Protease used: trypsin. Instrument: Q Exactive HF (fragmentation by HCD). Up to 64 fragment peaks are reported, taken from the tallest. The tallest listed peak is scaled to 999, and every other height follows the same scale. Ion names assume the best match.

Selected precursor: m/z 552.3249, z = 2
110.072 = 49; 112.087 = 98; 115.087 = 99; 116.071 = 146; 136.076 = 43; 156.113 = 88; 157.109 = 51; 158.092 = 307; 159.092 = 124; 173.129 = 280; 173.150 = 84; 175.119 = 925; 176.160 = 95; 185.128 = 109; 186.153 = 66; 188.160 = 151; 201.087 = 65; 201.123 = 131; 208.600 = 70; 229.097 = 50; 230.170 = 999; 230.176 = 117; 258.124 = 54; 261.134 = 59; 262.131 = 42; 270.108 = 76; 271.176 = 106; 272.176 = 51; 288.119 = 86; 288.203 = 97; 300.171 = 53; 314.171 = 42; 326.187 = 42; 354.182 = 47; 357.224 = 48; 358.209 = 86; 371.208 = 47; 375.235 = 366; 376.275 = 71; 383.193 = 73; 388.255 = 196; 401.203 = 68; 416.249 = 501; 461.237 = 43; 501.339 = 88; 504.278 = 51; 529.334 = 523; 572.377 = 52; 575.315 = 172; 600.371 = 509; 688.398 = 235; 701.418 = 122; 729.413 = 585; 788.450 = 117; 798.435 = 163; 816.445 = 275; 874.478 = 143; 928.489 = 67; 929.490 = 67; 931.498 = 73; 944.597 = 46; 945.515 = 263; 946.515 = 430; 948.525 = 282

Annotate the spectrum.
y1 (175.119) | y2 (288.203) | y3 (375.235) | y4 (504.278) | y5 (575.315) | y6 (688.398) | b1 (416.249) | b2 (529.334) | b3 (600.371) | b4 (729.413) | b5 (816.445) | y1-H2O (157.109) | y1-NH3 (158.092) | y2-NH3 (271.176) | y3-H2O (357.224) | y3-NH3 (358.209) | b5-H2O (798.435) | a1 (388.255) | a2 (501.339) | a3 (572.377) | a4 (701.418) | a5 (788.450) | internal-SI-CO (173.129) | internal-LA (185.128) | internal-AE (201.087) | internal-SI (201.123) | internal-AES-H2O (270.108) | internal-AES (288.119) | internal-LAE (314.171) | internal-LAES (401.203) | imm(R-NH3) (112.087) | imm(W) (159.092) | whole tag (230.170)

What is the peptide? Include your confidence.
[+229.1629]-WLAESIR (probable)

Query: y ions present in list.
y1, y2, y3, y4, y5 and y6.

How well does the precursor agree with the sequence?
Theoretical m/z 552.3242; mass error +1.3 ppm.